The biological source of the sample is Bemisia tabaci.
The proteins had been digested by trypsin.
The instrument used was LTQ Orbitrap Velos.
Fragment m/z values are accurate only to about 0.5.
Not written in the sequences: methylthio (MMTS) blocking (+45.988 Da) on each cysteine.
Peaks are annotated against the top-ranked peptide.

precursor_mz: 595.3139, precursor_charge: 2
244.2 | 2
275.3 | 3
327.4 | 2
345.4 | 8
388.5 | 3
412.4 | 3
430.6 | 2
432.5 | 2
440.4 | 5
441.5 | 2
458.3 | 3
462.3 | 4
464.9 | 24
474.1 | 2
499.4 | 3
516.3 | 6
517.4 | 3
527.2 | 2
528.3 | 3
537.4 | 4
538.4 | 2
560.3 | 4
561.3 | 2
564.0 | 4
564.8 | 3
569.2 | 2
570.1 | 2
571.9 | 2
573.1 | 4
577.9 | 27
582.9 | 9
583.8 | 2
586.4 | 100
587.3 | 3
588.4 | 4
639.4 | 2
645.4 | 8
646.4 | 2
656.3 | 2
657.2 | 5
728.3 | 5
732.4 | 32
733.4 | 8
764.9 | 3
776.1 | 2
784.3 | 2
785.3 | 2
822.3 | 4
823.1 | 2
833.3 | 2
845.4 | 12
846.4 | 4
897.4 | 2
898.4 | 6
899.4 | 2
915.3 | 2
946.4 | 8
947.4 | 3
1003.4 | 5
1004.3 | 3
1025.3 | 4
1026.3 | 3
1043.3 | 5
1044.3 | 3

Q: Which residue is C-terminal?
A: The residue is lysine (K).

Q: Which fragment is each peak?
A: 516.3 = y4, 645.4 = y5, 732.4 = y6, 845.4 = y7, 946.4 = y8, 1003.4 = y9, 244.2 = b2, 458.3 = b4, 464.9 = y8-18^2, 527.2 = b5-18, 785.3 = b7-17, 897.4 = b8-18, 898.4 = b8-17, 586.4 = precursor-18^2, 517.4 = y4 M+1, 646.4 = y5 M+1, 733.4 = y6 M+1, 846.4 = y7 M+1, 899.4 = b8-17 M+1, 947.4 = y8 M+1, 1004.3 = y9 M+1

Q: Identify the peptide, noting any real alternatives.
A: WGTISEQIQK (confidence 99%)

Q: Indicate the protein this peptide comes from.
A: rRNA N-glycosidase (BEMITA_LOCUS9808, A0A9P0AI29), residues 221 to 230.